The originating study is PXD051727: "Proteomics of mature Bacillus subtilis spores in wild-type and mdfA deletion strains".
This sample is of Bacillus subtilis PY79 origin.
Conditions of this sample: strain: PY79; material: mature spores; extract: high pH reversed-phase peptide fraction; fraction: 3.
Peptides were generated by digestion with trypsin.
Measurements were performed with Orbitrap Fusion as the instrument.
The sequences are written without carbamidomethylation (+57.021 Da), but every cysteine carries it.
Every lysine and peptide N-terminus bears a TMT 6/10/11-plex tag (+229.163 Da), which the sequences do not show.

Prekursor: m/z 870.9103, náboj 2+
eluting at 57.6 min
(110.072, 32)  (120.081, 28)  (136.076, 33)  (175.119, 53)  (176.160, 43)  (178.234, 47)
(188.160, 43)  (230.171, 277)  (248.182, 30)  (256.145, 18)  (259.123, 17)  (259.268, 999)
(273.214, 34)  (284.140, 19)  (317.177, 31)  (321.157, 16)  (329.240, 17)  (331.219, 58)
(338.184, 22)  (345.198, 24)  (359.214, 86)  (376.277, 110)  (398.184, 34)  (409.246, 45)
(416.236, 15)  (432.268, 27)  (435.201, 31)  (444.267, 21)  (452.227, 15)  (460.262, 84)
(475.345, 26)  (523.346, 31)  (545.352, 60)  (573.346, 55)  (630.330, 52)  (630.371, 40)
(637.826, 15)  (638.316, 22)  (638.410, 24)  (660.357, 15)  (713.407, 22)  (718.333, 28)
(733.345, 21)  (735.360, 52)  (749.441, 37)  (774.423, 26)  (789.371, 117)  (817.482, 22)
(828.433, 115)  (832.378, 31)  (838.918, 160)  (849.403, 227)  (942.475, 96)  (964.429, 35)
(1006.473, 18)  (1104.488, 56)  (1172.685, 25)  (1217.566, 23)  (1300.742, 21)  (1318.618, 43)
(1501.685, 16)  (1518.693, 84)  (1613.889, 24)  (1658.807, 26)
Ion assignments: 136.076 = imm Y | 175.119 = y1 | 230.171 = tag ion | 321.157 = y2-17 | 331.219 = a1 | 338.184 = y2 | 359.214 = b1 | 398.184 = int(NPW) | 432.268 = a2 | 435.201 = y3-17 | 452.227 = y3 | 460.262 = b2 | 545.352 = a3 | 573.346 = b3 | 630.371 = b4 | 713.407 = b5-64 | 718.333 = y5-17 | 735.360 = y5 | 828.433 = b6-64 | 832.378 = y6-17 | 838.918 = parent-64^2 | 849.403 = y6 | 942.475 = b7-64 | 964.429 = y7 | 1006.473 = b7 | 1104.488 = y9-64 | 1318.618 = y11-64
Potential peptides: {"ETIGM[Oxidation]DNPWNYR": "99%"}
Share of listed intensity explained: 45%
Cleavages seen: 10 of 11
From protein: Uncharacterized RNA methyltransferase YfjO (yfjO, O31545)
Location: 128-139
Observed mass: 1739.806 Da
Stretches of unproven order: P8-W9